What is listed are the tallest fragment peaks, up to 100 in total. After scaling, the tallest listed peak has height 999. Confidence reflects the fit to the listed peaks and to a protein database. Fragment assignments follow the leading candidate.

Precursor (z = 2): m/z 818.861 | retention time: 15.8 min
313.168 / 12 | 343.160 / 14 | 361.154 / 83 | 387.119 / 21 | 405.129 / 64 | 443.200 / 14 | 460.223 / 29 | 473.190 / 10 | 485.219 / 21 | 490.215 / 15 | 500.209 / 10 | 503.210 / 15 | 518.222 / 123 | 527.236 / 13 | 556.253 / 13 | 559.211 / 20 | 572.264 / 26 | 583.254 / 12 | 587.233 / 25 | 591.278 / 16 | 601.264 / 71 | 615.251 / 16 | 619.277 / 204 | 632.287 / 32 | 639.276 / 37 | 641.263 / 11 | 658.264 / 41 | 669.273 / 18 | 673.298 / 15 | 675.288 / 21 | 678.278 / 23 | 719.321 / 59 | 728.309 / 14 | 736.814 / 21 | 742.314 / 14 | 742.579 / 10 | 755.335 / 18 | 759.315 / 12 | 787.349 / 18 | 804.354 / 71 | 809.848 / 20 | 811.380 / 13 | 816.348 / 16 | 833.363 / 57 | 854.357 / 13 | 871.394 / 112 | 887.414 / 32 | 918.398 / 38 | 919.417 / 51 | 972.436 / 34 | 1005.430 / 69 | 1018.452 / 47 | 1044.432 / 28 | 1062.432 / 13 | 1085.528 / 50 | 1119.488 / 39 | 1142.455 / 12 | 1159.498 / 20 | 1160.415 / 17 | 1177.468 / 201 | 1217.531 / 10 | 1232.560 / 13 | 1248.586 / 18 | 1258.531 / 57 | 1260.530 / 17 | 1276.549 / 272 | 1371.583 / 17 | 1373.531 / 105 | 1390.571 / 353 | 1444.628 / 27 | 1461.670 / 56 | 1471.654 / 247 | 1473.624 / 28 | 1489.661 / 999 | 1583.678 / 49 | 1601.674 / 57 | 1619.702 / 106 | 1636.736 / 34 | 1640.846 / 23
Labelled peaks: {"y3-H2O+": 343.160, "b4-H2O+": 500.209, "b4+": 518.222, "a5+": 591.278, "b5-H2O+": 601.264, "y6-NH3+": 615.251, "b5+": 619.277, "y6+": 632.287, "y7+": 719.321, "b7+": 804.354, "p-H2O++": 809.848, "y8-NH3+": 816.348, "y8+": 833.363, "b8+": 918.398, "b9+": 1005.430, "y10+": 1018.452, "b10-H2O+": 1044.432, "b10+": 1062.432, "y11+": 1119.488, "b11+": 1177.468, "y12+": 1232.560, "b12-H2O+": 1258.531, "b12+": 1276.549, "b13+": 1390.571, "a14+": 1461.670, "b14-H2O+": 1471.654, "b14+": 1489.661}
Proposed peptides:
- (ac)-M(ox)SQLTGQNSGDVNVE (0.75)
Precursor neutral mass: 1635.707 Da

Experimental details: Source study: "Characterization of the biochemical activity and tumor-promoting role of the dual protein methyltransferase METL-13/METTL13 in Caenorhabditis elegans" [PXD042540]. The sample is from Caenorhabditis elegans. Protease for the digest: Glu-C.